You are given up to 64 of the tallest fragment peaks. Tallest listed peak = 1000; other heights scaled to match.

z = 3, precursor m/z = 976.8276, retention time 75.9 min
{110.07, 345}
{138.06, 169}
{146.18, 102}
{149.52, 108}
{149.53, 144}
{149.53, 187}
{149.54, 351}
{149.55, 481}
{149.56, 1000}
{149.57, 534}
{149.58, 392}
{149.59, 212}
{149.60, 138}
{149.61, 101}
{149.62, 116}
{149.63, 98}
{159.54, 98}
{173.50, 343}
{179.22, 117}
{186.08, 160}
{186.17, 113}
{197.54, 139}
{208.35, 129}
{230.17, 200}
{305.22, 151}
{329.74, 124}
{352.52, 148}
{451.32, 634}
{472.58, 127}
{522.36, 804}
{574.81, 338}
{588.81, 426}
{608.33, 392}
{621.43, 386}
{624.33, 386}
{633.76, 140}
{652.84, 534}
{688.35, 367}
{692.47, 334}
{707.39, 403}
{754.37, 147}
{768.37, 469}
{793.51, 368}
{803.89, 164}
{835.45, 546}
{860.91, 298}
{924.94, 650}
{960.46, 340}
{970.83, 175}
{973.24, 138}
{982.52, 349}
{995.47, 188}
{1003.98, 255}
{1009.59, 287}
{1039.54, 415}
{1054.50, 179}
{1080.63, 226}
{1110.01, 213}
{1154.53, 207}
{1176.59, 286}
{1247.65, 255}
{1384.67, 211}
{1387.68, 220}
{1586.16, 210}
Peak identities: 451.32: y1; 522.36: y2; 621.43: y3; 692.47: y4; 793.51: y5; 1009.59: y7; 1080.63: y8; 608.33: b3; 707.39: b4; 835.45: b5; 982.52: b6; 1039.54: b7; 588.81: b8(2+); 1247.65: b9; 624.33: b9(2+); 652.84: b10(2+); 688.35: b11(2+); 768.37: b12(2+); 803.89: b13(2+); 860.91: b14(2+); 924.94: b15(2+); 960.46: b16(2+); 1003.98: b17(2+); 1154.53: b20(2+); 995.47: b17-17(2+); 1110.01: b19-18(2+); 970.83: precursor-18(3+); 110.07: imm(H); 305.22: cleaved tag
Putative peptide: [TMTpro]-SSEVQFGHAGAC[Carbamidomethyl]ANQASETAVAK[TMTpro], confident
Modifications: a TMTpro tag on the N-terminus, carbamidomethylation on C12 and a TMTpro tag on K23; Molecular formula: C111[13C]14H200N32[15N]4O42S; Calculated monoisotopic mass: 2927.4693 Da; Precursor error: -2.8 ppm; Explained intensity: 58%; Cleavages seen: 20 of 22; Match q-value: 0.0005; Protein match: ATP-citrate synthase (Acly, Q91V92); Position in protein: 743-765; Order not shown by the fragments: S1-E3

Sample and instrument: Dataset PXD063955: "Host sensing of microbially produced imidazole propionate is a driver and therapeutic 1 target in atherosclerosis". The sample originates from Mus musculus. The peptides result from digestion with trypsin. Instrument: Orbitrap Fusion, HCD.